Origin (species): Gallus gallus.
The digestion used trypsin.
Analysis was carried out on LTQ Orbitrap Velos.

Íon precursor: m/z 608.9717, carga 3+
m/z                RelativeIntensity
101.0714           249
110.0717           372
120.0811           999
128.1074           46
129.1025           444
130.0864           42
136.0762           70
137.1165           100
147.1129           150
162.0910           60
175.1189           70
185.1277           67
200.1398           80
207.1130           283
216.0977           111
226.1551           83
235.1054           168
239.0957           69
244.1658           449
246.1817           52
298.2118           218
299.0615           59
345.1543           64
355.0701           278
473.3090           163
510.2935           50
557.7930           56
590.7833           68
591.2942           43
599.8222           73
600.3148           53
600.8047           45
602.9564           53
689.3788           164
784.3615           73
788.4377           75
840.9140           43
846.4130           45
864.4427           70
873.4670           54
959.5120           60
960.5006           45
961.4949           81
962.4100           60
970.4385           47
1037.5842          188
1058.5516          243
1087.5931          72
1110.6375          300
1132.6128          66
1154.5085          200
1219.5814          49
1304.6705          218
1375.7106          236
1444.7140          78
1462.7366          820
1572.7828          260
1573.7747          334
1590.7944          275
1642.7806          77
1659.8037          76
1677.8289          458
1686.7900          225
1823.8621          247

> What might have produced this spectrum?
1. FSQSAGDTDKVTDTKPK (very strong)

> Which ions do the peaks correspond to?
120.08: Imm-F | 1462.74: y(14) | 1677.83: y(16) | 244.17: y(2) | 129.10: y(1)-H2O | 1573.77: y(15)-NH3 | 207.11: a(2) | 1590.79: y(15) | 1572.78: y(15)-H2O | 101.07: Imm-Q | 1375.71: y(13) | 1304.67: y(12) | 235.11: b(2) | 689.38: y(6) | 473.31: y(4) | 147.11: y(1) | 216.10: int(SQ) | 226.16: y(2)-H2O | 1444.71: y(14)-H2O | 1659.80: y(16)-H2O | 1132.61: y(10) | 345.15: b(3)-H2O | 130.09: y(1)-NH3

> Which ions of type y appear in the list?
y1, y2, y4, y6, y10, y12, y13, y14, y15 and y16.

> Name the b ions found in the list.
b2.

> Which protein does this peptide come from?
Transcription initiation factor TFIID subunit (TAF1, A0A8V0YZ12), residues 269 to 285.

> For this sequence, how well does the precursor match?
Expected m/z 608.9707; deviation +1.7 ppm.